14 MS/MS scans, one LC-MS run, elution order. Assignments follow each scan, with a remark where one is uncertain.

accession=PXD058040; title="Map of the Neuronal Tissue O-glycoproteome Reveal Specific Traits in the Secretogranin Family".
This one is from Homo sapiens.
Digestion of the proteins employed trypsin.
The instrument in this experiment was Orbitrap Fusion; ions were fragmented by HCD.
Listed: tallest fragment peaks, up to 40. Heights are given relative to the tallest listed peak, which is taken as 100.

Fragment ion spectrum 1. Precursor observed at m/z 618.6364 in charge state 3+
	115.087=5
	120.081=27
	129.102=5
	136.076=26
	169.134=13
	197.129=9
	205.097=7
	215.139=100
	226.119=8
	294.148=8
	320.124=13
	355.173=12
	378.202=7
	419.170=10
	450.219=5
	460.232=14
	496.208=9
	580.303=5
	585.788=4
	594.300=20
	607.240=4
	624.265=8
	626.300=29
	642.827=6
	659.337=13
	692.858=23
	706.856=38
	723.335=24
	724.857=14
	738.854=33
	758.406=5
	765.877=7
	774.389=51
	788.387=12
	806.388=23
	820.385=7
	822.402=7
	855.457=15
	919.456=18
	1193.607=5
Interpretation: RM(ox)DERPIHAEPQYPV
Chance of being right: 75%
Peaks accounted for:
* 215.139 = y2
* 378.202 = y3
* 419.170 = b3
* 626.300 = b10^2
* 738.854 = b12^2
* 820.385 = b13^2
* 197.129 = y2-H2O
* 355.173 = b3-CH4SO
* 136.076 = Y immonium

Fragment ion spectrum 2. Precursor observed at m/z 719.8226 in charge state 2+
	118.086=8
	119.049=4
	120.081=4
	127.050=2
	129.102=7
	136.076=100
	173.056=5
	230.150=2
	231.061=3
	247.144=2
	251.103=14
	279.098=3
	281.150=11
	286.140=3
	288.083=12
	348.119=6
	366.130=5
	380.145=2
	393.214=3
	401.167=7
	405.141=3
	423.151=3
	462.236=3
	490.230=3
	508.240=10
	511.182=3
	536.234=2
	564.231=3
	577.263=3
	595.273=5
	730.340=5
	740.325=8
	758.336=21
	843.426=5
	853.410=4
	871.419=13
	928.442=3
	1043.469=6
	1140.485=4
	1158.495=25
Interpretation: KTYDSYLGDDYV
Chance of being right: 99%
Peaks accounted for:
* 118.086 = y1
* 281.150 = y2
* 230.150 = b2
* 393.214 = b3
* 508.240 = b4
* 595.273 = b5
* 758.336 = b6
* 871.419 = b7
* 928.442 = b8
* 1043.469 = b9
* 1158.495 = b10
* 490.230 = b4-H2O
* 577.263 = b5-H2O
* 740.325 = b6-H2O
* 853.410 = b7-H2O
* 1140.485 = b10-H2O
* 730.340 = a6
* 843.426 = a7
* 173.056 = GD internal
* 231.061 = DD internal
* 251.103 = SY internal
* 279.098 = YD internal
* 286.140 = LGD internal
* 288.083 = GDD internal
* 348.119 = YDS-H2O internal
* 366.130 = YDS internal
* 380.145 = TYD internal
* 401.167 = LGDD internal
* 136.076 = Y immonium

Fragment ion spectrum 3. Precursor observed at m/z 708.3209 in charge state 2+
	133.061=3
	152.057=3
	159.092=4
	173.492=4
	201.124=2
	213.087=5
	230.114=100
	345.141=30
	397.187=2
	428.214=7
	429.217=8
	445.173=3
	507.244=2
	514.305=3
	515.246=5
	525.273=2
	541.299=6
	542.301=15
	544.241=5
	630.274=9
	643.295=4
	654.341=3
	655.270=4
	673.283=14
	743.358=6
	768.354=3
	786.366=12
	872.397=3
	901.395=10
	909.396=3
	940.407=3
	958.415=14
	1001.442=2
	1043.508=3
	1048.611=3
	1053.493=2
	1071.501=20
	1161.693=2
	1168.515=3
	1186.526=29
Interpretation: EVWEELDGLDPN
Chance of being right: 99%
Peaks accounted for:
* 133.061 = y1
* 230.114 = y2
* 345.141 = y3
* 515.246 = y5
* 630.274 = y6
* 743.358 = y7
* 872.397 = y8
* 1001.442 = y9
* 544.241 = b4
* 673.283 = b5
* 786.366 = b6
* 901.395 = b7
* 958.415 = b8
* 1071.501 = b9
* 1186.526 = b10
* 213.087 = y2-NH3
* 397.187 = b3-H2O
* 655.270 = b5-H2O
* 768.354 = b6-H2O
* 940.407 = b8-H2O
* 1053.493 = b9-H2O
* 1168.515 = b10-H2O
* 201.124 = a2
* 1043.508 = a9
* 445.173 = WEE internal
* 159.092 = W immonium

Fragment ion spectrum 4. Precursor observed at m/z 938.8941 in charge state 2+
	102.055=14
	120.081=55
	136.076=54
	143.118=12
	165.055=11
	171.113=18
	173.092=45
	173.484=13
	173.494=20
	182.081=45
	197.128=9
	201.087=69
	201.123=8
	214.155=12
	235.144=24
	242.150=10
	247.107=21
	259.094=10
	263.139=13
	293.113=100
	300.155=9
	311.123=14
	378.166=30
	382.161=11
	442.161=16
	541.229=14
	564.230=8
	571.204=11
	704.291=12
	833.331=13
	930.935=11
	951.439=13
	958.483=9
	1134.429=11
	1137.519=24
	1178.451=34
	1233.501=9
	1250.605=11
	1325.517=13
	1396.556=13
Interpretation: VYDYYETDEFAVAEY
Chance of being right: 99%
Peaks accounted for:
* 182.081 = y1
* 311.123 = y2
* 382.161 = y3
* 263.139 = b2
* 378.166 = b3
* 541.229 = b4
* 704.291 = b5
* 833.331 = b6
* 1178.451 = b9
* 1325.517 = b10
* 1396.556 = b11
* 293.113 = y2-H2O
* 235.144 = a2
* 143.118 = AV-CO internal
* 171.113 = AV internal
* 173.092 = AE-CO internal
* 201.087 = AE internal
* 242.150 = AVA internal
* 300.155 = VAE internal
* 442.161 = YDY internal
* 571.204 = DYYE internal
* 102.055 = E immonium
* 120.081 = F immonium
* 136.076 = Y immonium

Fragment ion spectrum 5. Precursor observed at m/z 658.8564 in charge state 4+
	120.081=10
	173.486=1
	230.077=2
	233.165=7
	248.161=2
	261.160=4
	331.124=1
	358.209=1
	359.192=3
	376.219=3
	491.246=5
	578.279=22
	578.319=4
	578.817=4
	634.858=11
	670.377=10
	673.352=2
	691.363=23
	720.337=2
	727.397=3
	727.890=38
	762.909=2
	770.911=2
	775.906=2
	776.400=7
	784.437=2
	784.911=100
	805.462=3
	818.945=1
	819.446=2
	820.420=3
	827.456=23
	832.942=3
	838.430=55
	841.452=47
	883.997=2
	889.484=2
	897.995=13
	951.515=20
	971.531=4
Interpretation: N(deam)NVRRQATTIIADNIIFLSDQTK
Chance of being right: 55%
Could also be: NN(deam)VRRQATTIIADNIIFLSDQTK, 40%
Too few site-determining ions to place the modification firmly.
Peaks accounted for (top candidate):
* 248.161 = y2
* 376.219 = y3
* 491.246 = y4
* 578.279 = y5
* 691.363 = y6
* 838.430 = y7
* 951.515 = y8
* 230.077 = b2
* 578.319 = b10^2
* 634.858 = b11^2
* 670.377 = b12^2
* 727.890 = b13^2
* 784.911 = b14^2
* 841.452 = b15^2
* 897.995 = b16^2
* 971.531 = b17^2
* 358.209 = y3-H2O
* 359.192 = y3-NH3
* 673.352 = y6-H2O
* 820.420 = y7-H2O
* 775.906 = b14-H2O^2
* 776.400 = b14-NH3^2
* 832.942 = b15-NH3^2
* 889.484 = b16-NH3^2
* 233.165 = IF-CO internal
* 261.160 = IF internal
* 331.124 = SDQ internal
* 120.081 = F immonium
* 578.817 = b10^2 13C

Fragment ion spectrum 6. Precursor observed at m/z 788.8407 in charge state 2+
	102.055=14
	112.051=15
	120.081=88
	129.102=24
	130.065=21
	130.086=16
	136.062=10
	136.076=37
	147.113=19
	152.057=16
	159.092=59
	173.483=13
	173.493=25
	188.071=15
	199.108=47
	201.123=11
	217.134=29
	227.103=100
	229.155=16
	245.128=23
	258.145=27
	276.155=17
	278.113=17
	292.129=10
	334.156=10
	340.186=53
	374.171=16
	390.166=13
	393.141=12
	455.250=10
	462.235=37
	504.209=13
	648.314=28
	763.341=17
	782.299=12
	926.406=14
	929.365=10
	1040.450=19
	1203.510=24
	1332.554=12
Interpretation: FPEYNYDWWEK
Chance of being right: 99%
Peaks accounted for:
* 147.113 = y1
* 276.155 = y2
* 462.235 = y3
* 648.314 = y4
* 763.341 = y5
* 926.406 = y6
* 1040.450 = y7
* 1203.510 = y8
* 1332.554 = y9
* 245.128 = b2
* 374.171 = b3
* 929.365 = b7
* 129.102 = y1-H2O
* 130.086 = y1-NH3
* 258.145 = y2-H2O
* 217.134 = a2
* 199.108 = PE-CO internal
* 227.103 = PE internal
* 278.113 = YN internal
* 390.166 = PEY internal
* 393.141 = NYD internal
* 504.209 = PEYN internal
* 782.299 = PEYNYD internal
* 102.055 = E immonium
* 120.081 = F immonium
* 136.076 = Y immonium
* 159.092 = W immonium

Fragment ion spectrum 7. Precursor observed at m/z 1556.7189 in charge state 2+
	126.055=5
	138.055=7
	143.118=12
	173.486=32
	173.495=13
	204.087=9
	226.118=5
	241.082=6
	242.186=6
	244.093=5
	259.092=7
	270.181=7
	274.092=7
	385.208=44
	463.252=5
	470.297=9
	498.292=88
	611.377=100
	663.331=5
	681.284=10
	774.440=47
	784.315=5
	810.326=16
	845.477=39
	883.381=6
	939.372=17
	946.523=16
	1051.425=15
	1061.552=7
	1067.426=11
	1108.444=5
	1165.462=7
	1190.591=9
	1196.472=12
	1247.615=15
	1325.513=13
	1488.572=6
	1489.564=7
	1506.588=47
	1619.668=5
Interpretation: (cam)-IVDILYATDEGFVIPDEGGPQEEQEEY
Chance of being right: 75%
Peaks accounted for:
* 1051.425 = y8
* 1108.444 = y9
* 1165.462 = y10
* 1506.588 = y13
* 1619.668 = y14
* 270.181 = b2
* 385.208 = b3
* 498.292 = b4
* 611.377 = b5
* 774.440 = b6
* 845.477 = b7
* 946.523 = b8
* 1061.552 = b9
* 1190.591 = b10
* 1247.615 = b11
* 1488.572 = y13-H2O
* 1489.564 = y13-NH3
* 143.118 = a1
* 242.186 = a2
* 470.297 = a4
* 226.118 = PQ internal
* 241.082 = EE-H2O internal
* 244.093 = EGG internal
* 259.092 = EE internal

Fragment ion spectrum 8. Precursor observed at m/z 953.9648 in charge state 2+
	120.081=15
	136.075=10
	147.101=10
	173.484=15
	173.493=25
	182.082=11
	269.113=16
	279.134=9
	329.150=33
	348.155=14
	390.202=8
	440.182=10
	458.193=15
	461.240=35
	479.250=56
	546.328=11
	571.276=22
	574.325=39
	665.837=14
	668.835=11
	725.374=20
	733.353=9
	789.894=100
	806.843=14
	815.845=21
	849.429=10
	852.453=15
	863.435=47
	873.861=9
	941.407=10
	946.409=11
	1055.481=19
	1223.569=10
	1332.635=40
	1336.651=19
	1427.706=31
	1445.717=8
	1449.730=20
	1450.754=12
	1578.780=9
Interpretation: IGDQEFDHLPALLEFY
Chance of being right: 90%
Peaks accounted for:
* 182.082 = y1
* 329.150 = y2
* 458.193 = y3
* 571.276 = y4
* 852.453 = y7
* 1055.481 = b9
* 1223.569 = b11
* 1336.651 = b12
* 668.835 = b12^2
* 1449.730 = b13
* 725.374 = b13^2
* 1578.780 = b14
* 789.894 = b14^2
* 863.435 = b15^2
* 440.182 = y3-H2O
* 390.202 = LEF internal
* 120.081 = F immonium
* 136.075 = Y immonium

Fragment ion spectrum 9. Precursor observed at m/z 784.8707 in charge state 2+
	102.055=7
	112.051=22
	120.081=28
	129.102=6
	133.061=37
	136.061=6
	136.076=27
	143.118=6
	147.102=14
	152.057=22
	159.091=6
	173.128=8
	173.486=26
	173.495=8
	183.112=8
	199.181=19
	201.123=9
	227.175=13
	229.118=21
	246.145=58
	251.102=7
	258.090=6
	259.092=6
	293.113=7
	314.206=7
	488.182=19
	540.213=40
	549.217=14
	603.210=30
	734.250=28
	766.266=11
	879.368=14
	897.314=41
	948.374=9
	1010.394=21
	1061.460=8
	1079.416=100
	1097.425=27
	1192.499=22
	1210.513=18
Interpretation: MPC(cam)TEDYLSLILN
Chance of being right: 99%
Peaks accounted for:
* 133.061 = y1
* 246.145 = y2
* 734.250 = b6
* 897.314 = b7
* 1010.394 = b8
* 1097.425 = b9
* 1210.513 = b10
* 229.118 = y2-NH3
* 1079.416 = b9-H2O
* 1192.499 = b10-H2O
* 173.128 = LS-CO internal
* 183.112 = LS-H2O internal
* 199.181 = LI-CO internal
* 201.123 = LS internal
* 227.175 = LI internal
* 258.090 = PC(cam) internal
* 314.206 = LSL internal
* 488.182 = PC(cam)TE internal
* 603.210 = PC(cam)TED internal
* 102.055 = E immonium
* 136.076 = Y immonium

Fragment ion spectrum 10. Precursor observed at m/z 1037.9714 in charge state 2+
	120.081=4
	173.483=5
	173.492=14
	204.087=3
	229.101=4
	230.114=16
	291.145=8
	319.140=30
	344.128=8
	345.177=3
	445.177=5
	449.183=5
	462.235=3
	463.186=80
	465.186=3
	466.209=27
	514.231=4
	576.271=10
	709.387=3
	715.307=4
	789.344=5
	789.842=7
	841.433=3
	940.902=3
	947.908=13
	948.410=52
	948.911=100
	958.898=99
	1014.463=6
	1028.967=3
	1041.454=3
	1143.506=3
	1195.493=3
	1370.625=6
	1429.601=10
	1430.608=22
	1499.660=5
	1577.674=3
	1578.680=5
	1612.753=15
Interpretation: EYFGAFGEIENIELPMDT
Chance of being right: 90%
Peaks accounted for:
* 463.186 = y4
* 576.271 = y5
* 715.307 = b6
* 1014.463 = b9
* 1143.506 = b10
* 1370.625 = b12
* 1499.660 = b13
* 1612.753 = b14
* 445.177 = y4-H2O
* 1028.967 = precursor-H2O^2
* 344.128 = PMD internal
* 120.081 = F immonium

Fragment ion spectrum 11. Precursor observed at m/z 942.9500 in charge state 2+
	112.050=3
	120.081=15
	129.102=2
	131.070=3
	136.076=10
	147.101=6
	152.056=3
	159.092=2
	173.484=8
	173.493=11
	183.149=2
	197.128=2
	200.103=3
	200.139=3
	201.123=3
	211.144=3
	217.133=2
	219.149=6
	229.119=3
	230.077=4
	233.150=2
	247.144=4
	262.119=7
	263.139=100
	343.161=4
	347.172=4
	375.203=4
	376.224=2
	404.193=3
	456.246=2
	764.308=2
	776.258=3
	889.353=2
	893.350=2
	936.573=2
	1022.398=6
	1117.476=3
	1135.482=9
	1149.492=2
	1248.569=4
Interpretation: FVESDADEELLFNIPF
Chance of being right: 99%
Peaks accounted for:
* 263.139 = y2
* 376.224 = y3
* 247.144 = b2
* 764.308 = b7
* 893.350 = b8
* 1022.398 = b9
* 1135.482 = b10
* 1248.569 = b11
* 1117.476 = b10-H2O
* 219.149 = a2
* 183.149 = IP-CO internal
* 201.123 = VE-CO internal
* 211.144 = IP internal
* 229.119 = VE internal
* 262.119 = FN internal
* 375.203 = LFN internal
* 120.081 = F immonium

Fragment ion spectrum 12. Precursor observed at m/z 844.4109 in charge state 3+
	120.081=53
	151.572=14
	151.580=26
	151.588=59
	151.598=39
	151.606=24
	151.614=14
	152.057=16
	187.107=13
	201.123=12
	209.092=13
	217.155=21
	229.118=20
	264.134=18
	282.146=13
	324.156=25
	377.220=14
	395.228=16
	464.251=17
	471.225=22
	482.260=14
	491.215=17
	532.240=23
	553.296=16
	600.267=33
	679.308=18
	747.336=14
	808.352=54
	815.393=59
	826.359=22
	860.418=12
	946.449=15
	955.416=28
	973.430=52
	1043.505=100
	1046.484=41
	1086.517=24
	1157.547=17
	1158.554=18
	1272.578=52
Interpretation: EPPPEFEFIADPPSISAFDLDVV
Chance of being right: 90%
Peaks accounted for:
* 217.155 = y2
* 324.156 = b3
* 826.359 = b7
* 973.430 = b8
* 1086.517 = b9
* 1157.547 = b10
* 1272.578 = b11
* 209.092 = b2-H2O
* 532.240 = b5-H2O
* 679.308 = b6-H2O
* 808.352 = b7-H2O
* 955.416 = b8-H2O
* 264.134 = PPS-H2O internal
* 282.146 = PPS internal
* 395.228 = PPSI internal
* 471.225 = PPEF internal
* 482.260 = PPSIS internal
* 491.215 = FDLD internal
* 553.296 = PPSISA internal
* 600.267 = PPEFE internal
* 747.336 = PPEFEF internal
* 120.081 = F immonium
* 1158.554 = b10 13C

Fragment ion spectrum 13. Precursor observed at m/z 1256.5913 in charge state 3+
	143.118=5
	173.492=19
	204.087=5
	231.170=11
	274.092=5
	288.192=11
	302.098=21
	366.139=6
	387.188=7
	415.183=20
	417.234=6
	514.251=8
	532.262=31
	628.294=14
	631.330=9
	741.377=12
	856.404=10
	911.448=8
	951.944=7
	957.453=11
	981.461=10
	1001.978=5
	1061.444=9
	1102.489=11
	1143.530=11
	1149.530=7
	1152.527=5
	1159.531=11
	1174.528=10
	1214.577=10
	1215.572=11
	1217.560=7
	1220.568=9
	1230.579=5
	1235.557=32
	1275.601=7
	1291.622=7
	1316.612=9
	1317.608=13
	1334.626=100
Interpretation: EFFPLDESGNVVPSDTNILDTWAAM(ox)EELVDEGLV
Chance of being right: 90%
Peaks accounted for:
* 231.170 = y2
* 288.192 = y3
* 417.234 = y4
* 532.262 = y5
* 631.330 = y6
* 1149.530 = y10
* 1220.568 = y11
* 1235.557 = b11
* 1334.626 = b12
* 514.251 = y5-H2O
* 1316.612 = b12-H2O
* 1317.608 = b12-NH3
* 302.098 = DEG internal
* 415.183 = DEGL internal
* 628.294 = PSDTNI internal

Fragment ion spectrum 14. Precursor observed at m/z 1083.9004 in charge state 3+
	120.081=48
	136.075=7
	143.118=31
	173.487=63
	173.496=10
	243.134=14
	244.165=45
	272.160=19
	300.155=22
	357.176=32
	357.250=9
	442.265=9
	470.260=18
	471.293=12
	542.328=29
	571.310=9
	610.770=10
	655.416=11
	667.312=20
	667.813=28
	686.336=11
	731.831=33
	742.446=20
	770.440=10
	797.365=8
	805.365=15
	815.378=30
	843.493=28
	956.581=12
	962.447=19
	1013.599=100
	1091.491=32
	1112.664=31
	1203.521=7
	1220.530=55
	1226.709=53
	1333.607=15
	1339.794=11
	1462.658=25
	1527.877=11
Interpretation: (cam)-LEGLTDEFEELEFLSTINVGLTSIANLPK
Chance of being right: 70%
Peaks accounted for:
* 244.165 = y2
* 357.250 = y3
* 471.293 = y4
* 542.328 = y5
* 655.416 = y6
* 742.446 = y7
* 843.493 = y8
* 956.581 = y9
* 1013.599 = y10
* 1112.664 = y11
* 1226.709 = y12
* 1339.794 = y13
* 1527.877 = y15
* 300.155 = b2
* 357.176 = b3
* 470.260 = b4
* 571.310 = b5
* 686.336 = b6
* 815.378 = b7
* 962.447 = b8
* 1091.491 = b9
* 1220.530 = b10
* 1333.607 = b11
* 1462.658 = b12
* 797.365 = b7-H2O
* 143.118 = a1
* 272.160 = a2
* 442.265 = a4
* 243.134 = EL internal
* 120.081 = F immonium